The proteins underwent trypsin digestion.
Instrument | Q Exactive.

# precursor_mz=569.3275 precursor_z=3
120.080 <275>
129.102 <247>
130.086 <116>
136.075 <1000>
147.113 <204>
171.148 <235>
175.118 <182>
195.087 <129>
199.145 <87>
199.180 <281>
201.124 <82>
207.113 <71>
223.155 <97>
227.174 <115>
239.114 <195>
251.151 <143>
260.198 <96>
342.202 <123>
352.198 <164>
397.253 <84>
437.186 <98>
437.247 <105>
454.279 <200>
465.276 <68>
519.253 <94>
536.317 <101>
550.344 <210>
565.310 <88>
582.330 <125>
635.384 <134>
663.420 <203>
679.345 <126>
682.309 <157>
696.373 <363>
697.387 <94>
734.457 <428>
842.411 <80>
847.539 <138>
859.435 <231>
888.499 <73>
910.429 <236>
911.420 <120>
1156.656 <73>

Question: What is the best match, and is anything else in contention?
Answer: VVTHLLALYNQGHIK (confident)

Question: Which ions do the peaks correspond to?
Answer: 136.075 Y immonium; 734.457 b7; 696.373 y6; 199.180 int. LL-CO; 129.102 y1-H2O; 171.148 a2; 859.435 y7; 550.344 b5; 147.113 y1; 663.420 b6; 454.279 y4; 239.114 int. TH; 352.198 int. THL; 251.151 int. HL; 847.539 b8; 195.087 int. GH; 679.345 y6-NH3; 582.330 y5; 130.086 y1-NH3; 227.174 int. LL; 437.247 b4; 437.186 int. NQGH; 223.155 int. HL-CO; 260.198 y2; 519.253 int. LYNQ; 565.310 y5-NH3; 199.145 b2; 397.253 y3; 201.124 int. VT; 842.411 y7-NH3; 1156.656 y10

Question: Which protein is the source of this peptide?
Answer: Synaptic vesicle membrane protein VAT-1 homolog (Vat1, Q3MIE4), residues 352 to 366.

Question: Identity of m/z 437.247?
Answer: The ion observed at m/z 437.247 is b4. It represents the first 4 residues (VVTH), charge 1+.

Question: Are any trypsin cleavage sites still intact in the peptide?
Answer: It has none.